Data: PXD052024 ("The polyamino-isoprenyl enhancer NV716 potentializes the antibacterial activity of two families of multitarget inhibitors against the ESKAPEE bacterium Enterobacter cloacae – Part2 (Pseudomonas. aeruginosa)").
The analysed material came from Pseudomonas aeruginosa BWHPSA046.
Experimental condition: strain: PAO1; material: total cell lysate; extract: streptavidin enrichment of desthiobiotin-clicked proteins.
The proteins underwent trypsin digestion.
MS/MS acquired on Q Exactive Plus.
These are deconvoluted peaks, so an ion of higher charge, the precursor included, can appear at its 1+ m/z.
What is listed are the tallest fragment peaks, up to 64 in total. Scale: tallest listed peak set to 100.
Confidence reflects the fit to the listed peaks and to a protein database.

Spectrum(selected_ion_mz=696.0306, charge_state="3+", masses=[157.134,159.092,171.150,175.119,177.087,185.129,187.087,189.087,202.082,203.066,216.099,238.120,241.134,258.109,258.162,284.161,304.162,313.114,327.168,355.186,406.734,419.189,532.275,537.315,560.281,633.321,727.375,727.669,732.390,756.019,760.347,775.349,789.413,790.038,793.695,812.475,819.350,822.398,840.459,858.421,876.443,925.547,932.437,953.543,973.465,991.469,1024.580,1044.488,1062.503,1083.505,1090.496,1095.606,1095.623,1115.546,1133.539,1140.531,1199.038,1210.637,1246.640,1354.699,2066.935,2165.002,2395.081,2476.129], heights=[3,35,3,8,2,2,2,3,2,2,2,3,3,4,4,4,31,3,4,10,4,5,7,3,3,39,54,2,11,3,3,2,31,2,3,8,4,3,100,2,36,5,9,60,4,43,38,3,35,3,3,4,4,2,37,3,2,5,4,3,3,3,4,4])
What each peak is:
840.459 b7
953.543 b8
727.375 b6
991.469 y9
633.321 y5
1024.580 b9
1133.539 y11
876.443 y8
1062.503 y10
304.162 y2
789.413 y7
732.390 y6
355.186 b6-18^2
175.119 y1
532.275 y4
1210.637 b11
925.547 a8
419.189 y3
1095.623 b10
973.465 y9-18
1246.640 y12
258.109 int(AAD)
1354.699 b13
157.134 int(LA-28)
537.315 b5-18
185.129 int(LA)
203.066 int(DS)
Peptide candidates:
1) RPVTTD[Carbamidomethyl]LLAADSGVTLDER (0.70)
Neutral mass: 2085.070 Da